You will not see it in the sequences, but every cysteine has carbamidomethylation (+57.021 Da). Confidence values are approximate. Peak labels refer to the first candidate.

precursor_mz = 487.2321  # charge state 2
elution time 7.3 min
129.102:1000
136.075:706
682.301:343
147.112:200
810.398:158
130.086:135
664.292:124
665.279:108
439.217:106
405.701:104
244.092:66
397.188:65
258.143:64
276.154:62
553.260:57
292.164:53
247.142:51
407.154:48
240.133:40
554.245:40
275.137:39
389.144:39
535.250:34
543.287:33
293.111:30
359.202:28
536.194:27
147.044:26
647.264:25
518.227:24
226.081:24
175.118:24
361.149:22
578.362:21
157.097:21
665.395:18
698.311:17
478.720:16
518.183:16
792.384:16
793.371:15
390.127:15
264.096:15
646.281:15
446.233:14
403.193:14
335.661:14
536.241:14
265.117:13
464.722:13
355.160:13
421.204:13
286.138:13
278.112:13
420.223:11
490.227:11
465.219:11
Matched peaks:
y(1) +K 147.112
y(2) +E 276.154
y(3) +Y 439.217
y(4) +D 554.245
y(5) +Q 682.301
y(6) +K 810.398
y(6)++ 405.701
b(2) +YK 292.164
b(3) +Q 420.223
b(4) +D 535.250
b(5) +Y 698.311
y(1)-H2O 129.102
y(1)-NH3 130.086
y(2)-H2O 258.143
y(3)-H2O 421.204
y(5)-H2O 664.292
y(5)-NH3 665.279
y(6)-H2O 792.384
y(6)-NH3 793.371
y(6)-NH3++ 397.188
b(2)-NH3 275.137
b(3)-NH3 403.193
b(4)-NH3 518.227
precursor-NH3++ 478.720
int QD 244.092
int YE-CO 265.117
int YE 293.111
int QDY 407.154
int QDYE 536.194
imm. Y 136.075
Peptide call: YKQDYEK
Posterior probability: 0.85
Competing matches: nothing close
Modifications: none; Monoisotopic mass: 972.4553 Da; Precursor mass error: -5.8 ppm; Neutral mass: 972.450 Da; Order not fixed by the main ion series: none

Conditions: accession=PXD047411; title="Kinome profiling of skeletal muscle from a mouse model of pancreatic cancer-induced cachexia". Sample origin: Mus musculus. Experimental condition: strain: C57BL/6J; material: quadriceps muscle; extract: multiplexed kinase inhibitor bead enrichment. The proteins underwent trypsin digestion. Peptides were fragmented with HCD and the spectra were recorded on Q Exactive HF.